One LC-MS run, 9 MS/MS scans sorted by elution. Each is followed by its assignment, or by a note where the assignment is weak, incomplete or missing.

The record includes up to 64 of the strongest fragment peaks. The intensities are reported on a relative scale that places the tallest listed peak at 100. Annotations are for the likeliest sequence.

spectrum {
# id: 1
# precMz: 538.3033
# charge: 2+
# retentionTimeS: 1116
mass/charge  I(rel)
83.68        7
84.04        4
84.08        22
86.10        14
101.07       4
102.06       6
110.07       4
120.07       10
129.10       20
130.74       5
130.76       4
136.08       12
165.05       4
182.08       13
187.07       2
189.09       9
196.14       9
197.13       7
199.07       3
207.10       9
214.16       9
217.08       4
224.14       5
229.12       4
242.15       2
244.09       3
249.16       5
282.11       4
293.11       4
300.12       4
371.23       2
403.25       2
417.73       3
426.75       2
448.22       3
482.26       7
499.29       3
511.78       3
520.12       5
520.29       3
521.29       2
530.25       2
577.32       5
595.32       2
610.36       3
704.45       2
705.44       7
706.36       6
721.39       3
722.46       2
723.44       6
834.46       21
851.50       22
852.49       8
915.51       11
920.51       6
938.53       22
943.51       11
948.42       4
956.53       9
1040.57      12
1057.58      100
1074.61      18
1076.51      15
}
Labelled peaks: 84.04 -> E-H2O immonium; 84.08 -> K-NH3 immonium; 86.10 -> L/I immonium; 101.07 -> a1; 102.06 -> y1-H2O; 120.07 -> y1; 189.09 -> y2-H2O; 207.10 -> y2; 214.16 -> a2; 224.14 -> b2-H2O; 242.15 -> b2; 371.23 -> int LKE; 417.73 -> y7++; 426.75 -> b7-NH3++; 482.26 -> b4-NH3; 499.29 -> b4; 577.32 -> y5; 610.36 -> b5-NH3; 706.36 -> y6; 722.46 -> b6-H2O; 723.44 -> b6-NH3; 834.46 -> y7; 851.50 -> b7-H2O; 852.49 -> b7-NH3; 938.53 -> b8-H2O
Proposed peptide: QLKEKIEST
Posterior probability: 95%
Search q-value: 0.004

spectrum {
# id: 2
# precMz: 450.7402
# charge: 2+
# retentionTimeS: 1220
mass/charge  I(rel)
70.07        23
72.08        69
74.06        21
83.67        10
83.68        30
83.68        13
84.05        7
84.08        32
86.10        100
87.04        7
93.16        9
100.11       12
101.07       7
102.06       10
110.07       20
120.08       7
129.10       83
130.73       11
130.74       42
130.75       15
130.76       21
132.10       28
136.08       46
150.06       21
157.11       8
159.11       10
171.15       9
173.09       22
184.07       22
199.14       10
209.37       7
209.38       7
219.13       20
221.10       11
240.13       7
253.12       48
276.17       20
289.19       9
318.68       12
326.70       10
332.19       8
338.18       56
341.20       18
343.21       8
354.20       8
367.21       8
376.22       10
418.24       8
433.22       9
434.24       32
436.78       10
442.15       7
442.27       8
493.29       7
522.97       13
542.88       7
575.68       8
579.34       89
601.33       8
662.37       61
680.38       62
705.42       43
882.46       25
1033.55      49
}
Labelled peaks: 72.08 -> V immonium; 74.06 -> T immonium; 110.07 -> H immonium; 150.06 -> y1; 159.11 -> a2; 221.10 -> y2; 338.18 -> int VHT; 343.21 -> b3; 367.21 -> b7-H2O++; 376.22 -> b7++; 579.34 -> b5; 662.37 -> b6-H2O; 680.38 -> b6
Proposed peptide: SVRVHTAM
Posterior probability: 90%
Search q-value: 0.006

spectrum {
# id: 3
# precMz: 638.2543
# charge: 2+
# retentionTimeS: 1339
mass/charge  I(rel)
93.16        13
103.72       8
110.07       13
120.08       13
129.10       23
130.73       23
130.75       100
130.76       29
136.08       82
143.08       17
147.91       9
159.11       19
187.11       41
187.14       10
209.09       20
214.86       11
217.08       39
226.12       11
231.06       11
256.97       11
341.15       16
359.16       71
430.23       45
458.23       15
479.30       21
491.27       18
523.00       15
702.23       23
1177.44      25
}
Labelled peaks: nothing assigned
Proposed peptide: unassigned

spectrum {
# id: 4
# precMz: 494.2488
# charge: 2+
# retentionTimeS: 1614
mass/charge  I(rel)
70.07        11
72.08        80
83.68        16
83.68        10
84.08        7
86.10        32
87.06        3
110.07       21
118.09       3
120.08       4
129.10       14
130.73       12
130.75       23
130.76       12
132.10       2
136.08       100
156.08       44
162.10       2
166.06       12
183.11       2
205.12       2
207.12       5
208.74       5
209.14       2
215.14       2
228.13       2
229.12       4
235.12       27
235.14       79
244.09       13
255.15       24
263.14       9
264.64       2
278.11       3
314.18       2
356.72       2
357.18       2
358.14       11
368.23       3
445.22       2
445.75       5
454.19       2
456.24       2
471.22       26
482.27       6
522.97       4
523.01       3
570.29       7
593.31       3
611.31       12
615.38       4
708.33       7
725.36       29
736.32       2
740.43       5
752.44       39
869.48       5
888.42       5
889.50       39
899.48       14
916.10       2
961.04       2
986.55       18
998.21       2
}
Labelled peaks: 72.08 -> V immonium; 86.10 -> L/I immonium; 87.06 -> N immonium; 110.07 -> H immonium; 136.08 -> Y immonium; 156.08 -> y1; 228.13 -> int NL; 235.14 -> a2; 244.09 -> int NE; 255.15 -> y2; 263.14 -> b2; 278.11 -> int YN; 357.18 -> int ENL; 358.14 -> int NEN; 368.23 -> y3; 456.24 -> int ENLV; 471.22 -> int NENL; 482.27 -> y4; 593.31 -> y5-H2O; 611.31 -> y5; 708.33 -> y6-NH3; 725.36 -> y6; 888.42 -> y7
Proposed peptide: VYNENLVH
Posterior probability: 99%
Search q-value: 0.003

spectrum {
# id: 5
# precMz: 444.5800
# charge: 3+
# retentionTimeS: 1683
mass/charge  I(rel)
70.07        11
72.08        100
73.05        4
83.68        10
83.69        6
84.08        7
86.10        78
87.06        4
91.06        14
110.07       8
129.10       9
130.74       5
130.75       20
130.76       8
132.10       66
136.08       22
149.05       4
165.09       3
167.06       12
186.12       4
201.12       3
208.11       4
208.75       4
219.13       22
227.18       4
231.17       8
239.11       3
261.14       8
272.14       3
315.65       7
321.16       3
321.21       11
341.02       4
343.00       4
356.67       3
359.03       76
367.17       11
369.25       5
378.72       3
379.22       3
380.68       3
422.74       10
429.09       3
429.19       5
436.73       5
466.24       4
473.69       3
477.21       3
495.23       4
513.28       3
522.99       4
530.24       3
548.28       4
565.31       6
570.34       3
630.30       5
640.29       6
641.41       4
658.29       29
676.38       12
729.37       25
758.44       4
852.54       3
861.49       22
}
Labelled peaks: nothing assigned
Proposed peptide: none found

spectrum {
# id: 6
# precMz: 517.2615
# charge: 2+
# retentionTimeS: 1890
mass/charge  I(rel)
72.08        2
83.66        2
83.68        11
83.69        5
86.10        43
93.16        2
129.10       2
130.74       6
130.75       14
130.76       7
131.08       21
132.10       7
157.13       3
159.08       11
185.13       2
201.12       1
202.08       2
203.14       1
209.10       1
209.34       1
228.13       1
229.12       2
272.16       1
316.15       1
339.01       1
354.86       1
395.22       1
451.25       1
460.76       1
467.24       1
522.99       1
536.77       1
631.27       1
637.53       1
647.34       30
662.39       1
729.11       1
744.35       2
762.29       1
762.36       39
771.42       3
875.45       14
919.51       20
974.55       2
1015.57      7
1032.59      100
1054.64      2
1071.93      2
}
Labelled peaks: 86.10 -> L/I immonium; 131.08 -> a2; 132.10 -> y1; 157.13 -> int AI-CO; 159.08 -> b2; 185.13 -> int AI; 201.12 -> int ID-CO; 229.12 -> int ID; 272.16 -> b3; 647.34 -> y5; 744.35 -> y6-H2O; 762.36 -> y6; 875.45 -> y7
Proposed peptide: SAIDTREEL
Posterior probability: 85%
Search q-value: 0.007

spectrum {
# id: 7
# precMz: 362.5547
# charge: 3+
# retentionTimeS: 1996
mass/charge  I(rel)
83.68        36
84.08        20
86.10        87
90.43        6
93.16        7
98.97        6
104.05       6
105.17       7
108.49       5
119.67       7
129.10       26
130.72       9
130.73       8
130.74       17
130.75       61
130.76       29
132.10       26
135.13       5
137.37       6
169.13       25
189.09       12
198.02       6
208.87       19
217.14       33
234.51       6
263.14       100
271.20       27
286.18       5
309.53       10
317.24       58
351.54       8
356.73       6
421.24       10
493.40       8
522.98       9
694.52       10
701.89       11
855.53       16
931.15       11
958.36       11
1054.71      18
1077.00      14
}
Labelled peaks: nothing assigned
Proposed peptide: none found

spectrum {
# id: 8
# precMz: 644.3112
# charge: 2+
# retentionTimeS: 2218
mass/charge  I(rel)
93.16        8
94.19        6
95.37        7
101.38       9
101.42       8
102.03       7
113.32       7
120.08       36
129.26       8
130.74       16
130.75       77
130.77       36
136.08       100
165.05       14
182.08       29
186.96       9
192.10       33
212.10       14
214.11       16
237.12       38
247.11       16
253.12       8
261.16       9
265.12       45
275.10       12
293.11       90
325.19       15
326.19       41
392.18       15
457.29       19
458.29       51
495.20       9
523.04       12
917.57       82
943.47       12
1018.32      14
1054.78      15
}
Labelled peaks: nothing assigned
Proposed peptide: unknown

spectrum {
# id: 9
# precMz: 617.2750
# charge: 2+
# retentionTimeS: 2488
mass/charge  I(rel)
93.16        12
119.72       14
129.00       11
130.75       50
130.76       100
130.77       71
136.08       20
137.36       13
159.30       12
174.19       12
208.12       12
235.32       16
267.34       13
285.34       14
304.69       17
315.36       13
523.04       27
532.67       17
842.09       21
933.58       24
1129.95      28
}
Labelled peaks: nothing assigned
Proposed peptide: no peptide assigned

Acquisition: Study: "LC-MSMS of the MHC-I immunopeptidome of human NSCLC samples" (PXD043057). Organism: Homo sapiens. Experimental condition: material: lung tumor tissue; clinical group: non-small cell lung carcinoma; extract: MHC class I immunoprecipitation (W6/32), eluted peptides. Digestion enzyme: none used. MS instrument: orbitrap.